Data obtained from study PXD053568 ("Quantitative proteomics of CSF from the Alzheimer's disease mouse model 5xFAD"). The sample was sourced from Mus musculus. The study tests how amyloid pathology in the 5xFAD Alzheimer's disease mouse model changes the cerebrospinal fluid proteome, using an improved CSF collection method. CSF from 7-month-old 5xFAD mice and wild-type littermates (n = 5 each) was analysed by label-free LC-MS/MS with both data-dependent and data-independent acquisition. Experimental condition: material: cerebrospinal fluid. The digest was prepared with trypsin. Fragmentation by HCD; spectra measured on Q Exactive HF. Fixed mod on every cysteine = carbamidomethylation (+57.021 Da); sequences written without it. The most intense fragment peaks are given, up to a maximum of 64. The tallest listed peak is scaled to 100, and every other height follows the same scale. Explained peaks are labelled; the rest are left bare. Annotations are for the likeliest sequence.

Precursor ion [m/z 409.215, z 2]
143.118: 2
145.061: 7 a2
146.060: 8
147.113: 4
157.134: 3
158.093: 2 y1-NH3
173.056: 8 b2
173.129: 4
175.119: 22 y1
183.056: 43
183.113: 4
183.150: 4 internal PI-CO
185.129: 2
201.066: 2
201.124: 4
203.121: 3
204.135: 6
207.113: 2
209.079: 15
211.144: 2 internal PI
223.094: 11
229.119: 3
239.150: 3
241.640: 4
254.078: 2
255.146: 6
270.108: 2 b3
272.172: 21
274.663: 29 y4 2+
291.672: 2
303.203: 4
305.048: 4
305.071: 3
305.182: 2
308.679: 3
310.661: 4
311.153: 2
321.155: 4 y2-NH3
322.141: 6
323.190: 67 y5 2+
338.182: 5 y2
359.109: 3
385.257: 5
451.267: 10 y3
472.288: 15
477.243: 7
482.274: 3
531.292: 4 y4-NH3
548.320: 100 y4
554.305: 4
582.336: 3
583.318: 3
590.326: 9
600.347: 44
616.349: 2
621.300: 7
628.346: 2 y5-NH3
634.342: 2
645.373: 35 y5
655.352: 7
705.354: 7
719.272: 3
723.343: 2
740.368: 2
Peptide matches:
- GDPPIYR (prob. 95%)
Modifications: none; Chemical formula: C37H56N10O11; Theoretical neutral mass: 816.4130 Da; Explained intensity: 49%; Bonds covered: 5 of 6; Taxon: Mus musculus; Order taken from the database: G1-D2